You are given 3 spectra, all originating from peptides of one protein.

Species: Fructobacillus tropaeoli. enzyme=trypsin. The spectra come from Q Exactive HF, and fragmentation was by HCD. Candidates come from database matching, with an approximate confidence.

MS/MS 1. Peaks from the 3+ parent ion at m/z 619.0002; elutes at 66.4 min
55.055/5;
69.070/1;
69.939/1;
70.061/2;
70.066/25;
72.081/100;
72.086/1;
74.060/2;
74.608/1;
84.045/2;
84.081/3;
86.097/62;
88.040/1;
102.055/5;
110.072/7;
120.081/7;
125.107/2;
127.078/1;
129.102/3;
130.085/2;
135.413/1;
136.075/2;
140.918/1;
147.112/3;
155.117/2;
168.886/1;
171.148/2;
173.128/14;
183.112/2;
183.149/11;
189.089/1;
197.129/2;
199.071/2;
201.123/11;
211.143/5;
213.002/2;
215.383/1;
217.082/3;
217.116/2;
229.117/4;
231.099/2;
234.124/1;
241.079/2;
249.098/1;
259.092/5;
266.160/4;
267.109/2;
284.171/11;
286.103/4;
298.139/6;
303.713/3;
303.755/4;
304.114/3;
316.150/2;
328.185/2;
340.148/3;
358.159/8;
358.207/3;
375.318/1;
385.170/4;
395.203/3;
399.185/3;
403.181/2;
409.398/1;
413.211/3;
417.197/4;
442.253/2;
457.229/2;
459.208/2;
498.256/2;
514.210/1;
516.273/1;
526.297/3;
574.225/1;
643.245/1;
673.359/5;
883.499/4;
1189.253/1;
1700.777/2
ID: LSDTVEEVVPLFIEHK
Conf.: 99%
What each peak is: [(70.066, "Imm-P"), (72.081, "Imm-V"), (74.060, "y1(2+)"), (84.045, "Imm-E-18"), (84.081, "Imm-K-17"), (86.097, "Imm-L/I"), (88.040, "Imm-D"), (102.055, "Imm-E"), (110.072, "Imm-H"), (120.081, "Imm-F"), (129.102, "y1-18"), (130.085, "y1-17"), (147.112, "y1"), (173.128, "a2"), (183.112, "b2-18"), (183.149, "int. PL-28"), (197.129, "int. VP"), (199.071, "int. DT-18"), (201.123, "b2"), (211.143, "int. PL"), (217.082, "int. DT"), (229.117, "int. VE"), (241.079, "int. EE-18"), (249.098, "int. EH-18"), (259.092, "int. EE"), (266.160, "y2-18"), (267.109, "int. EH"), (284.171, "y2"), (286.103, "int. SDT-18"), (298.139, "b3-18"), (304.114, "int. SDT"), (316.150, "b3"), (328.185, "y5-18(2+)"), (340.148, "int. VEE-18"), (358.159, "int. VEE"), (395.203, "y3-18"), (399.185, "b4-18"), (403.181, "int. SDTV"), (413.211, "y3"), (417.197, "b4"), (442.253, "y7(2+)"), (457.229, "int. VEEV"), (459.208, "int. TVEE"), (498.256, "b5-18"), (516.273, "b5"), (526.297, "y4"), (673.359, "y5"), (883.499, "y7")]

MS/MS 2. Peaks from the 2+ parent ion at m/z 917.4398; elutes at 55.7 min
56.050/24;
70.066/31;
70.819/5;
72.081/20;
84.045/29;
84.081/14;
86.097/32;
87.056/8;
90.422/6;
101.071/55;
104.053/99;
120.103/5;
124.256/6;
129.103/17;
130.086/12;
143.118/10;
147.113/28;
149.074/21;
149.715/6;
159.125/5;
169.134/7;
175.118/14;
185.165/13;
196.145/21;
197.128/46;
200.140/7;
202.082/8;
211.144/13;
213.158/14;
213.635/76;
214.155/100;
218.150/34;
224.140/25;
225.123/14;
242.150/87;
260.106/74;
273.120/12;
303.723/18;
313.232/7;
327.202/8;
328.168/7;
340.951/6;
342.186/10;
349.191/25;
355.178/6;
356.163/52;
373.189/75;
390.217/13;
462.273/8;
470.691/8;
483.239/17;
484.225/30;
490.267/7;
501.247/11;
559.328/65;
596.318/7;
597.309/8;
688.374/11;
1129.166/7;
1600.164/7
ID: QLMQLSNDSEEPLMAK
Conf.: 99%
What each peak is: [(70.066, "Imm-P"), (84.045, "Imm-E-18"), (84.081, "Imm-K-17"), (86.097, "Imm-L/I"), (87.056, "Imm-N"), (101.071, "a1"), (104.053, "Imm-M"), (129.103, "y1-18"), (130.086, "y1-17"), (147.113, "y1"), (200.140, "y2-18"), (202.082, "int. SN"), (211.144, "int. PL"), (214.155, "a2"), (218.150, "y2"), (224.140, "b2-18"), (225.123, "b2-17"), (242.150, "b2"), (260.106, "int. MQ"), (342.186, "int. PLM"), (349.191, "y3"), (355.178, "b3-18"), (356.163, "b3-17"), (373.189, "b3"), (462.273, "y4"), (483.239, "b4-18"), (484.225, "b4-17"), (501.247, "b4"), (559.328, "y5"), (596.318, "b5-18"), (597.309, "b5-17"), (688.374, "y6")]

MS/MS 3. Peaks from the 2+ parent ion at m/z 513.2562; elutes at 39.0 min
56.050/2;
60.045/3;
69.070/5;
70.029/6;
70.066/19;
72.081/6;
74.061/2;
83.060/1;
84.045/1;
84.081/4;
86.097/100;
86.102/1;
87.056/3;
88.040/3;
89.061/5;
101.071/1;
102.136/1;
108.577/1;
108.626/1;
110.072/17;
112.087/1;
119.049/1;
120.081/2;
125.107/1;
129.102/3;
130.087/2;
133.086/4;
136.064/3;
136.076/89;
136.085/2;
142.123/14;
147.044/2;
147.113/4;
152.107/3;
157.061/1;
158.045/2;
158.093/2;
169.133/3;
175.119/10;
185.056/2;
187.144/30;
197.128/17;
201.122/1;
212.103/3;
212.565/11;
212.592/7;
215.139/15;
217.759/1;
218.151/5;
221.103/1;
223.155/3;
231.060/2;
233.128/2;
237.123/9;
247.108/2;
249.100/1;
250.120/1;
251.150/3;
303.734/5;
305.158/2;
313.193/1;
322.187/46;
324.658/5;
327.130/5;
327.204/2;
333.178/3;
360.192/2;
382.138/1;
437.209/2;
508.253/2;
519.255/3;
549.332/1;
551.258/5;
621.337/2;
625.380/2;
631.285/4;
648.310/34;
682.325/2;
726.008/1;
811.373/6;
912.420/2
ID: ITYPNDFR
Conf.: 99%
What each peak is: [(70.066, "Imm-P"), (74.061, "Imm-T"), (86.097, "Imm-L/I"), (87.056, "Imm-N"), (88.040, "Imm-D"), (112.087, "Imm-R-17"), (120.081, "Imm-F"), (136.076, "Imm-Y"), (158.093, "y1-17"), (175.119, "y1"), (187.144, "a2"), (197.128, "b2-18"), (212.103, "int. PN"), (215.139, "b2"), (305.158, "y2-17"), (322.187, "y2"), (324.658, "y5(2+)"), (327.130, "int. PND"), (360.192, "b3-18"), (551.258, "y4"), (631.285, "y5-17"), (648.310, "y5"), (811.373, "y6"), (912.420, "y7")]

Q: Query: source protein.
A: Probable potassium transport system protein Kup (kup, A0A3F3H1F0).

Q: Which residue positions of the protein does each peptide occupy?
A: ITYPNDFR (331-338), QLMQLSNDSEEPLMAK (467-482), LSDTVEEVVPLFIEHK (638-653).

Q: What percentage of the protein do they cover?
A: covered=40; length=705 residues; coverage=6%